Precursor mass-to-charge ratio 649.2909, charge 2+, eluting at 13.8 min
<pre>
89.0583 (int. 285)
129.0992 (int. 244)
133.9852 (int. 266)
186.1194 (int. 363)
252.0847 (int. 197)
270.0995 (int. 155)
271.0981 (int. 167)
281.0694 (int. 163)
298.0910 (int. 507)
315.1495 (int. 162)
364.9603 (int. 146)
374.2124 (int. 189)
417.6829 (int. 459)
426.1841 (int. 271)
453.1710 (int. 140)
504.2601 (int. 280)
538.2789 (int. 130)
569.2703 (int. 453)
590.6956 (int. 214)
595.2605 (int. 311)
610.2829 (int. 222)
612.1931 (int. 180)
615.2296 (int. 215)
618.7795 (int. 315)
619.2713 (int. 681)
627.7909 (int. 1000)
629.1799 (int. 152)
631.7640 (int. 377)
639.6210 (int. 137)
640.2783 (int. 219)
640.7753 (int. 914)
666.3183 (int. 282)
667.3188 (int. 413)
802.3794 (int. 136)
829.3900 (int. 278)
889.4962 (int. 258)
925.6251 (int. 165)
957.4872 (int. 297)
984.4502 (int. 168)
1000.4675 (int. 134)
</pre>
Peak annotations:
m/z 374.2124: y4+
m/z 666.3183: y6+ +YE
m/z 829.3900: y7+ +Y
m/z 1000.4675: y8+ +K(+43.01)
m/z 569.2703: y9++ +H
m/z 298.0910: b2+ +C(+57.02)H
m/z 615.2296: b4-NH3+
m/z 270.0995: a2+
m/z 640.2783: p-H2O++
m/z 640.7753: p-NH3++
Peptide: C(+57.02)HK(+43.01)YYEAGAR, probable
Explained intensity: 29% | Bonds covered: 5 of 9 | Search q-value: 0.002 | Protein: Fructose-bisphosphate aldolase (L484_013807, W9R450) | Residues: 130-139

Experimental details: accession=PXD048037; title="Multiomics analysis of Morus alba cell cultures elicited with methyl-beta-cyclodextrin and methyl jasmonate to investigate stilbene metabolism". This sample is of Morus alba origin. Conditions of this sample: material: suspension culture cells; extract: total protein, phenol extraction, tryptic digest. Proteins were proteolysed with trypsin. The fragmentation method was CID, and the measurements were made on 6550 iFunnel Q-TOF LC/MS.